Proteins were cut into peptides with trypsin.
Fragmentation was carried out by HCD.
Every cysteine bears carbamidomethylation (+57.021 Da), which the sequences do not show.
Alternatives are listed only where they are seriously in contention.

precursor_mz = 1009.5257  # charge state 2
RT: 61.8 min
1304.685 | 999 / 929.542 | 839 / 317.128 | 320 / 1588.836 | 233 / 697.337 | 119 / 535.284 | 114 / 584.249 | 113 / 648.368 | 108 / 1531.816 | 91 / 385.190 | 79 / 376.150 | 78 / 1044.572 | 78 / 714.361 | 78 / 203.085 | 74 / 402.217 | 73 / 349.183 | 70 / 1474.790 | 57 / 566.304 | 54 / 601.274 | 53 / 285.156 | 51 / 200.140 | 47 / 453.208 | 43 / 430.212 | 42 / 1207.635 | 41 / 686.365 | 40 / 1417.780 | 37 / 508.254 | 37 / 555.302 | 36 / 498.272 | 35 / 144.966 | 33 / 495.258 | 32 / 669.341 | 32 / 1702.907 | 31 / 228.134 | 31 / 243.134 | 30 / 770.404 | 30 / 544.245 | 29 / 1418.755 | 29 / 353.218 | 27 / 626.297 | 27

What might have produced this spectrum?
- MANIGGGLPYDPAIISVSSR	99%

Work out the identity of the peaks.
internal NI-CO 200.140, b2 203.085, internal NI 228.134, internal NIG 285.156, b3 317.128, y3 349.183, internal PYD 376.150, a4 402.217, b4 430.212, y5 535.284, internal PYDPA 544.245, b7-NH3 584.249, b7 601.274, y6 648.368, a8 686.365, b8-NH3 697.337, b8 714.361, y9 929.542, y10 1044.572, y11 1207.635, y12 1304.685, y13 1417.780, y14 1474.790, y15 1531.816, y16 1588.836

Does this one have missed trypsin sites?
Missed cleavages: none.

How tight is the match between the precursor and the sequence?
The expected m/z is 1009.5224, making the error +3.3 ppm.